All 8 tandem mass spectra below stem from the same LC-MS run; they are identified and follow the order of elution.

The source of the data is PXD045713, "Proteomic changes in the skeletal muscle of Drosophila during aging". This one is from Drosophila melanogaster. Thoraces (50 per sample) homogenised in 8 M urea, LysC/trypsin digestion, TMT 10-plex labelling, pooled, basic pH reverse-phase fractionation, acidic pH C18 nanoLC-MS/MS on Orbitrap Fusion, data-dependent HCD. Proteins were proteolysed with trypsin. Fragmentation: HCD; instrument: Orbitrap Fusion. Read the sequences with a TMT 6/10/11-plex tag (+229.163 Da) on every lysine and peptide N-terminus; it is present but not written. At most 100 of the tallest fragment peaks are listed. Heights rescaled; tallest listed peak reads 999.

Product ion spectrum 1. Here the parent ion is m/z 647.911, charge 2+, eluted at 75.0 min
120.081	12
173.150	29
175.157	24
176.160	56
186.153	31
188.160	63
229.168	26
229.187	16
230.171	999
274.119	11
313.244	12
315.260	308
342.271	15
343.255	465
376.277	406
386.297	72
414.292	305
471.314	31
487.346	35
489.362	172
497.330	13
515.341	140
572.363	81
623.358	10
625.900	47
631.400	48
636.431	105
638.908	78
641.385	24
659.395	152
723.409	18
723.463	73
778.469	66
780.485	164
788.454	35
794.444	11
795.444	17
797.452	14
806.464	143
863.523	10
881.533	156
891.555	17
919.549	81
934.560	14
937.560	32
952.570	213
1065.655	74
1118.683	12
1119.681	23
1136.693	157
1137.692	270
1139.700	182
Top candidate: LATGSFLK
P(correct): 99%
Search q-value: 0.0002
What each peak is:
mz,ion
120.081,imm. F
230.171,tag ion
315.260,a1
343.255,b1
376.277,y1
386.297,a2
414.292,b2
487.346,a3
489.362,y2
497.330,b3-H2O
515.341,b3
572.363,b4
631.400,a5
636.431,y3
638.908,prec-H2O++
641.385,b5-H2O
659.395,b5
723.463,y4
778.469,a6
780.485,y5
788.454,b6-H2O
806.464,b6
863.523,y6-H2O
881.533,y6
891.555,a7
919.549,b7
934.560,y7-H2O
952.570,y7

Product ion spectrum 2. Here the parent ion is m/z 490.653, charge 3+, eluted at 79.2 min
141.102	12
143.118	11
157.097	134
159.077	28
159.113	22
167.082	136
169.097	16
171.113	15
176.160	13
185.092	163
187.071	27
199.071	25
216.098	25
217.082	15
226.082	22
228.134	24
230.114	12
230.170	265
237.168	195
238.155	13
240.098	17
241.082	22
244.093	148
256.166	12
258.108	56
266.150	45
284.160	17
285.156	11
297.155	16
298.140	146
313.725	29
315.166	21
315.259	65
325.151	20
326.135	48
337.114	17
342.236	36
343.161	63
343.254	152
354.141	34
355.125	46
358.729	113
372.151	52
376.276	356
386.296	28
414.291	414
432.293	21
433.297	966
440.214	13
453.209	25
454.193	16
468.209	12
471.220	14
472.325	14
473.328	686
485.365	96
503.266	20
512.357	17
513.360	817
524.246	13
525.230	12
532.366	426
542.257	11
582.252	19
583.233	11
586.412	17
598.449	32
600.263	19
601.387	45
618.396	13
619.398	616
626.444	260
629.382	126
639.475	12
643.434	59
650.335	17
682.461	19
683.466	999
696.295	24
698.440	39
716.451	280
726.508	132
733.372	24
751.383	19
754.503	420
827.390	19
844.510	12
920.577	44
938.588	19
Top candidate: IAVIGAPSVGK
P(correct): 99%
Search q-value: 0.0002
What each peak is:
mz,ion
141.102,internal AP-CO
143.118,internal AV-CO
157.097,internal VG
167.082,internal PS-H2O
169.097,internal AP
171.113,internal AV
185.092,internal PS
230.170,tag ion
266.150,internal PSV-H2O
284.160,internal PSV
315.259,a1
343.254,b1
358.729,y5++
376.276,y1
386.296,a2
414.291,b2
433.297,y2
485.365,a3
513.360,b3
532.366,y3
598.449,a4
601.387,y4-H2O
619.398,y4
626.444,b4
683.466,b5
698.440,y5-H2O
716.451,y5
726.508,a6
754.503,b6
844.510,y7
920.577,b8-H2O
938.588,b8

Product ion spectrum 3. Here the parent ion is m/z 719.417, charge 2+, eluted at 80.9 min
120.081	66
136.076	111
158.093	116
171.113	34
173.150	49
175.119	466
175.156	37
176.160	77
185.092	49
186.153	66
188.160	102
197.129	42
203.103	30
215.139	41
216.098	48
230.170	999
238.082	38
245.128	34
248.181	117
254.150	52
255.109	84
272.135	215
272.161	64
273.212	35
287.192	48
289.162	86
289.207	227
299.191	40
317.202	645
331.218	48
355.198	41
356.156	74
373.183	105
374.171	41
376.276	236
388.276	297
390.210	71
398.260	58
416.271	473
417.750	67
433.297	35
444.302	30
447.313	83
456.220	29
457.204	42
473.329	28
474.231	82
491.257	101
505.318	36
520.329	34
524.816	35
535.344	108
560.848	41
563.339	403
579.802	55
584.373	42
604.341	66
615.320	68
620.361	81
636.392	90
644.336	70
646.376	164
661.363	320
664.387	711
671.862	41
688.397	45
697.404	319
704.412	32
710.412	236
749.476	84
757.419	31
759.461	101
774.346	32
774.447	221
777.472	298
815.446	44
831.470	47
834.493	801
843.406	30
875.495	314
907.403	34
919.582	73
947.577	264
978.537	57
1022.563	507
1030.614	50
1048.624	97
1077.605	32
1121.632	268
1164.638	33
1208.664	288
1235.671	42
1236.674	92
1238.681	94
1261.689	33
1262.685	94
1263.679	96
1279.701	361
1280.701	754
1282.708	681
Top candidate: SVFTIGLTTNR
P(correct): 99%
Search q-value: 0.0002
What each peak is:
mz,ion
120.081,imm. F
158.093,y1-NH3
171.113,internal IG
175.119,y1
185.092,internal TT-H2O
197.129,internal TI-H2O
203.103,internal TT
215.139,internal TI
216.098,internal TN
230.170,tag ion
254.150,internal TIG-H2O
272.135,y2-NH3
272.161,internal TIG
289.162,y2
289.207,a1
317.202,b1
373.183,y3-NH3
388.276,a2
390.210,y3
398.260,b2-H2O
416.271,b2
474.231,y4-NH3
491.257,y4
535.344,a3
563.339,b3
604.341,y5
636.392,a4
644.336,y6-NH3
646.376,b4-H2O
661.363,y6
664.387,b4
710.412,prec-H2O++
749.476,a5
757.419,y7-NH3
759.461,b5-H2O
774.447,y7
777.472,b5
834.493,b6
875.495,y8
919.582,a7
947.577,b7
1022.563,y9
1030.614,b8-H2O
1048.624,b8
1121.632,y10

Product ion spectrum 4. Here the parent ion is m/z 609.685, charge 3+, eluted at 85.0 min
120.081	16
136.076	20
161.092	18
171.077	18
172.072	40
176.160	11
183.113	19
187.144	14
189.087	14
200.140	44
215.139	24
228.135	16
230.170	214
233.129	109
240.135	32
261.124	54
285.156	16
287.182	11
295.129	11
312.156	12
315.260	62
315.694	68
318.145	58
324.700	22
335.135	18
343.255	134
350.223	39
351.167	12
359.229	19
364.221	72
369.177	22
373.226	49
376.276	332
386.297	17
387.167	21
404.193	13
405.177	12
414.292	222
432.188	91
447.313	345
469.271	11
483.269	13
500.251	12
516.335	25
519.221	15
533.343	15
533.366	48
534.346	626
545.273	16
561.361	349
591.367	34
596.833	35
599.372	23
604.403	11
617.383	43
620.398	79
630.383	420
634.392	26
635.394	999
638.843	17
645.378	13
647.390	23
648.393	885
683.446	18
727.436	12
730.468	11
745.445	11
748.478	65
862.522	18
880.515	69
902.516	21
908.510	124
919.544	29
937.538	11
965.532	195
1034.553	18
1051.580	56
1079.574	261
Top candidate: IAFSPYGNITSAK
P(correct): 99%
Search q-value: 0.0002
What each peak is:
mz,ion
120.081,imm. F
136.076,imm. Y
161.092,internal TS-CO
171.077,internal TS-H2O
172.072,internal GN
187.144,internal IT-CO
189.087,internal TS
200.140,internal NI-CO
215.139,internal IT
228.135,internal NI
230.170,tag ion
233.129,internal PY-CO
261.124,internal PY
285.156,internal GNI
315.260,a1
318.145,internal PYG
335.135,internal YGN
343.255,b1
376.276,y1
386.297,a2
405.177,internal SPYG
414.292,b2
432.188,internal PYGN
447.313,y2
516.335,y3-H2O
533.366,a3
534.346,y3
545.273,internal PYGNI
561.361,b3
617.383,y4-H2O
620.398,a4
630.383,b4-H2O
635.394,y4
648.393,b4
727.436,b5-H2O
730.468,y5-H2O
745.445,b5
748.478,y5
862.522,y6
880.515,a6
902.516,y7-NH3
908.510,b6
919.544,y7
937.538,a7
965.532,b7
1051.580,a8
1079.574,b8

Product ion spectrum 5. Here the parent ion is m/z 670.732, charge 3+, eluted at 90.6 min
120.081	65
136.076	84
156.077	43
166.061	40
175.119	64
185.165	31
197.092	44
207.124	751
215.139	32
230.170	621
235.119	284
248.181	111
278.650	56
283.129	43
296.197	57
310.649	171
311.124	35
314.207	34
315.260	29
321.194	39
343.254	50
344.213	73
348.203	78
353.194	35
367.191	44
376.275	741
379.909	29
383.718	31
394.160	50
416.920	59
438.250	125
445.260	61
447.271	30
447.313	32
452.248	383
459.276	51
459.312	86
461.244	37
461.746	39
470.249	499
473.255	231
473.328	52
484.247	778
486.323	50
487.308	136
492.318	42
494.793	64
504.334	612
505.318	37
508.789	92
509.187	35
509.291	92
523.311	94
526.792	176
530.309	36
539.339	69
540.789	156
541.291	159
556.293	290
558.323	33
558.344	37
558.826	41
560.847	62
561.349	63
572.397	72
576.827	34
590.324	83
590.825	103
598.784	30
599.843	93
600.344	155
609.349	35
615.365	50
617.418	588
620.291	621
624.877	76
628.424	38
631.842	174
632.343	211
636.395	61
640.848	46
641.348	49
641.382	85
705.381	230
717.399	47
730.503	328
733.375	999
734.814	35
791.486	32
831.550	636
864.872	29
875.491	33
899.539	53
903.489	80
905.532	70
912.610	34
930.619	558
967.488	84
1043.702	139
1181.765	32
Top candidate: NEM(ox)IPHIVTLLQK
P(correct): 99%
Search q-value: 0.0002
What each peak is:
mz,ion
207.124,internal PH-CO
215.139,internal TL
230.170,tag ion
235.119,internal PH
296.197,internal IVT-H2O
314.207,internal IVT
344.213,b1
348.203,internal IPH
376.275,y1
445.260,a2
447.271,internal PHIV
473.255,b2
484.247,b6++
486.323,y2-H2O
487.308,y2-NH3
504.334,y2
540.789,b7++
541.291,b7++ iso1
556.293,b3-CH4SO
590.324,b8++
590.825,b8++ iso1
617.418,y3
620.291,b3
631.842,b9-H2O++
632.343,b9-H2O++ iso1
640.848,b9++
641.348,b9++ iso1
705.381,a4
730.503,y4
733.375,b4
831.550,y5
903.489,b6-CH4SO
912.610,y6-H2O
930.619,y6
967.488,b6
1043.702,y7

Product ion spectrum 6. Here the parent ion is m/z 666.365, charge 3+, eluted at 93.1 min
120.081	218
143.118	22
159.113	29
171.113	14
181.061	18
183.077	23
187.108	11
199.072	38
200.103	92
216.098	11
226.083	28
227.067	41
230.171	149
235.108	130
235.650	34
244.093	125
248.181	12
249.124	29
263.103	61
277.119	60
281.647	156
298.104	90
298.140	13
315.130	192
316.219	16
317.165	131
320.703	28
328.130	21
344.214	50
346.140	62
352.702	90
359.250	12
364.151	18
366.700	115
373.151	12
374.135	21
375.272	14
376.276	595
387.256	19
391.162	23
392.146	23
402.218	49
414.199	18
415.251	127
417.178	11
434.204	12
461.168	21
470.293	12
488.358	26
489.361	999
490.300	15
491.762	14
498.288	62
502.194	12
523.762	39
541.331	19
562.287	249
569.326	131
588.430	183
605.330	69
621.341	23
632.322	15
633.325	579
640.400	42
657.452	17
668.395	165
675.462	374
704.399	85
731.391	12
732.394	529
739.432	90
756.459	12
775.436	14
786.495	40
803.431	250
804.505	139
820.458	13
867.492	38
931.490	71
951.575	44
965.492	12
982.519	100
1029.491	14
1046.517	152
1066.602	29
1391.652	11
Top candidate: NAM(ox)AVAQDFESVIK
P(correct): 99%
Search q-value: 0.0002
What each peak is:
mz,ion
120.081,imm. F
143.118,internal AV-CO
159.113,internal SV-CO
171.113,internal AV
187.108,internal SV
200.103,internal AQ
216.098,internal QD-CO
230.171,tag ion
235.108,internal DF-CO
244.093,internal QD
249.124,internal FE-CO
263.103,internal DF
277.119,internal FE
315.130,internal AQD
316.219,a1
344.214,b1
346.140,internal FES-H2O
359.250,y1-NH3
364.151,internal FES
374.135,internal DFE-H2O
376.276,y1
387.256,a2
391.162,internal QDF
392.146,internal DFE
414.199,internal VAQD
415.251,b2
489.361,y2
498.288,b3-CH4SO
562.287,b3
569.326,b4-CH4SO
588.430,y3
605.330,a4
633.325,b4
657.452,y4-H2O
668.395,b5-CH4SO
675.462,y4
704.399,a5
732.394,b5
739.432,b6-CH4SO
775.436,a6
786.495,y5-H2O
803.431,b6
804.505,y5
867.492,b7-CH4SO
931.490,b7
951.575,y6
982.519,b8-CH4SO
1029.491,b8-NH3
1046.517,b8
1066.602,y7
1391.652,b11-H2O

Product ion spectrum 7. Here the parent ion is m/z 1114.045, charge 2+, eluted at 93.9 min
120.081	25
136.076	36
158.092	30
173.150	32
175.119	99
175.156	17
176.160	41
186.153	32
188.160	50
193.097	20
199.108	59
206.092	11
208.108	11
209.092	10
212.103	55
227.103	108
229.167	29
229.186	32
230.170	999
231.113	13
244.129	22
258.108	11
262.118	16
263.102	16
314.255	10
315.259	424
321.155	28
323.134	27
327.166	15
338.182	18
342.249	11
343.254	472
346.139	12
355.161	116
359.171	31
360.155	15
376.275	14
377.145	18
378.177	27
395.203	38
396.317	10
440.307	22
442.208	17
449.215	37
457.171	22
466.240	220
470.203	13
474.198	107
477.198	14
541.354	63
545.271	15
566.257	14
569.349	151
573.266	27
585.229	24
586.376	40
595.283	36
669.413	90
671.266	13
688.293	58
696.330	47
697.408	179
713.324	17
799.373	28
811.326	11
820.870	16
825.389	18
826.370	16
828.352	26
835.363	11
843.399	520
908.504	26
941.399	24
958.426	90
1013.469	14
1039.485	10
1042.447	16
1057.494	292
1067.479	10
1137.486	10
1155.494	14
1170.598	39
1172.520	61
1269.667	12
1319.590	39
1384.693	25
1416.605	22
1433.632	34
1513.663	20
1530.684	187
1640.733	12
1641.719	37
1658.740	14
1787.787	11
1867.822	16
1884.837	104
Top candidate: LPEQPNFDVDFTEAGYR
P(correct): 99%
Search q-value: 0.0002
What each peak is:
mz,ion
120.081,imm. F
136.076,imm. Y
158.092,y1-NH3
175.119,y1
199.108,internal PE-CO
209.092,internal PE-H2O
212.103,internal PN
227.103,internal PE
230.170,tag ion
258.108,internal EQ
262.118,internal NF
263.102,internal FD
315.259,a1
321.155,y2-NH3
338.182,y2
343.254,b1
355.161,internal PEQ
359.171,internal PNF
377.145,internal NFD
378.177,y3-NH3
395.203,y3
440.307,b2
449.215,y4-NH3
466.240,y4
474.198,internal PNFD
477.198,internal FDVD
541.354,a3
566.257,internal PEQPN
569.349,b3
573.266,internal PNFDV
595.283,y5
669.413,a4
688.293,internal PNFDVD
696.330,y6
697.408,b4
713.324,internal PEQPNF
820.870,y14-H2O++
825.389,y7-H2O
826.370,y7-NH3
843.399,y7
908.504,b6
941.399,y8-NH3
958.426,y8
1039.485,y9-H2O
1057.494,y9
1155.494,y10-NH3
1170.598,b8
1172.520,y10
1269.667,b9
1319.590,y11
1384.693,b10
1416.605,y12-NH3
1433.632,y12
1513.663,y13-NH3
1530.684,y13
1640.733,y14-H2O
1641.719,y14-NH3
1658.740,y14
1787.787,y15
1867.822,y16-NH3
1884.837,y16

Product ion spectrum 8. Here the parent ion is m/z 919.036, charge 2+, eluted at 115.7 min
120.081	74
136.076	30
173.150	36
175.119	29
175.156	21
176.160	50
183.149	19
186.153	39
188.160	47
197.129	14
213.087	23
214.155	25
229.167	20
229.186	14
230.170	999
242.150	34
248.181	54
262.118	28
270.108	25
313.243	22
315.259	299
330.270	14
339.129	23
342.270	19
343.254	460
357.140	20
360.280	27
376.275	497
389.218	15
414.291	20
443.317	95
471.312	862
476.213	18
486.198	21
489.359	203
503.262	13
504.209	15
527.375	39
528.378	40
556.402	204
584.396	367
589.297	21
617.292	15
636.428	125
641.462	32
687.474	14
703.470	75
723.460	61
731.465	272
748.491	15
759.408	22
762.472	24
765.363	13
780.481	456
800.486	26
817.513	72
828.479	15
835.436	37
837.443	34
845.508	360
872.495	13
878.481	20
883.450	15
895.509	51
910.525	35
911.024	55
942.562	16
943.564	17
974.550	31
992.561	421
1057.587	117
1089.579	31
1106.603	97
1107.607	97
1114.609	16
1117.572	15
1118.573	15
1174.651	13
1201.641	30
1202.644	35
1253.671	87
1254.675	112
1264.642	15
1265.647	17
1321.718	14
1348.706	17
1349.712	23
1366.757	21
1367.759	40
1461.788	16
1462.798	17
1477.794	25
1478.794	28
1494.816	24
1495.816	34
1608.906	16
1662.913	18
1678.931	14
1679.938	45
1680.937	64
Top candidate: IQIFNPDGSFLK
P(correct): 99%
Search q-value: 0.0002
What each peak is:
mz,ion
120.081,imm. F
213.087,internal PD
214.155,internal QI-CO
230.170,tag ion
242.150,internal QI
262.118,internal FN
270.108,internal PDG
315.259,a1
343.254,b1
357.140,internal PDGS
376.275,y1
389.218,internal QIF
443.317,a2
471.312,b2
489.359,y2
503.262,internal QIFN
504.209,internal PDGSF
556.402,a3
584.396,b3
617.292,internal PDGSFL
636.428,y3
703.470,a4
723.460,y4
731.465,b4
762.472,y5-H2O
780.481,y5
817.513,a5
828.479,b5-NH3
845.508,b5
878.481,y6-NH3
895.509,y6
910.525,prec-NH3++
911.024,prec-NH3++ iso1
942.562,b6
943.564,b6 iso1
974.550,y7-H2O
992.561,y7
1057.587,b7
1089.579,y8-NH3
1106.603,y8
1107.607,y8 iso1
1114.609,b8
1201.641,b9
1202.644,b9 iso1
1253.671,y9
1254.675,y9 iso1
1348.706,b10
1349.712,b10 iso1
1366.757,y10
1461.788,b11
1462.798,b11 iso1
1477.794,y11-NH3
1478.794,y11-NH3 iso1
1494.816,y11
1495.816,y11 iso1